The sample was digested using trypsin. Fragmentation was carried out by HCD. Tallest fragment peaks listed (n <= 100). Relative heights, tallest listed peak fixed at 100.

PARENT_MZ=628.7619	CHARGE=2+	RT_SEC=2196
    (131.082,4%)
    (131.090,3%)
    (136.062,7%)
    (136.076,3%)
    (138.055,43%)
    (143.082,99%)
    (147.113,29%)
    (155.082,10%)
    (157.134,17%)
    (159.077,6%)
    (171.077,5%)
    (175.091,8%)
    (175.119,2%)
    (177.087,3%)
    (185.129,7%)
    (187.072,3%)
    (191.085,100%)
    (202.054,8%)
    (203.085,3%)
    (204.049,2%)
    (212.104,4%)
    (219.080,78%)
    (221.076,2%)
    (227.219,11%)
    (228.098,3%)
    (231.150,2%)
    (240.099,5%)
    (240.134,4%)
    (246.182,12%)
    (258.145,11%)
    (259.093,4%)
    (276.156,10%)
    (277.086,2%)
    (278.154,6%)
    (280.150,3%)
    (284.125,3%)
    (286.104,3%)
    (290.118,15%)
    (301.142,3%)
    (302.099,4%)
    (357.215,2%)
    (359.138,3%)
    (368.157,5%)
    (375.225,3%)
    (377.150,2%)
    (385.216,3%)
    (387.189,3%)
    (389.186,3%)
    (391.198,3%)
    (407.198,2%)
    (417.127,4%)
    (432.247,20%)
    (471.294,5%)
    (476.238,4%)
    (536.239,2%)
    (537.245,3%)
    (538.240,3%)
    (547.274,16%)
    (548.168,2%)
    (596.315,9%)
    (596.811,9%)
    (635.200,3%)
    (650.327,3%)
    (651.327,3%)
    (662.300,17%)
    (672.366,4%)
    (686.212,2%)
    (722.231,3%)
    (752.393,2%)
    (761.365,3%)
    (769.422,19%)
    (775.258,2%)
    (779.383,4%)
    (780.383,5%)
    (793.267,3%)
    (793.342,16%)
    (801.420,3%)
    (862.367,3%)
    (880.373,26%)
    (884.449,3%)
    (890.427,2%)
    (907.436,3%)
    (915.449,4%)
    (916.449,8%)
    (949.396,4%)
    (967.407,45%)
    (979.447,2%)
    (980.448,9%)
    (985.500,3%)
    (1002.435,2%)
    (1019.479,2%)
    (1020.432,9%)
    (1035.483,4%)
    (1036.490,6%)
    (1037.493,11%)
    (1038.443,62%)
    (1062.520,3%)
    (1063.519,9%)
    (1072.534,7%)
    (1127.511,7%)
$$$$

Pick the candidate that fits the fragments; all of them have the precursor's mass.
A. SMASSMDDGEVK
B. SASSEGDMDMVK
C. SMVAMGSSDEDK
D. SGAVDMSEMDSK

A. Matched b and y ions per candidate: 13 for A, 3 for B, 4 for C and 1 for D.

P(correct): 99%
Peaks accounted for: 131.082 -> AS-CO internal | 147.113 -> y1 | 159.077 -> AS internal | 175.091 -> MA-CO internal | 187.072 -> GE internal | 191.085 -> a2 | 203.085 -> MA internal | 219.080 -> b2 | 246.182 -> y2 | 290.118 -> b3 | 302.099 -> DGE internal | 357.215 -> y3-H2O | 359.138 -> b4-H2O | 375.225 -> y3 | 377.150 -> b4 | 417.127 -> DDGE internal | 432.247 -> y4 | 547.274 -> y5 | 662.300 -> y6 | 793.342 -> y7 | 862.367 -> y8-H2O | 880.373 -> y8 | 949.396 -> y9-H2O | 967.407 -> y9 | 1020.432 -> y10-H2O | 1038.443 -> y10
Apparently also in the isolation window: ALSTDPNSPNLK, charge 2, m/z 628.83; its peaks: 185.129 -> b2 | 471.294 -> y4 | 672.366 -> y6 | 769.422 -> y7 | 884.449 -> y8 | 985.500 -> y9 | 1072.534 -> y10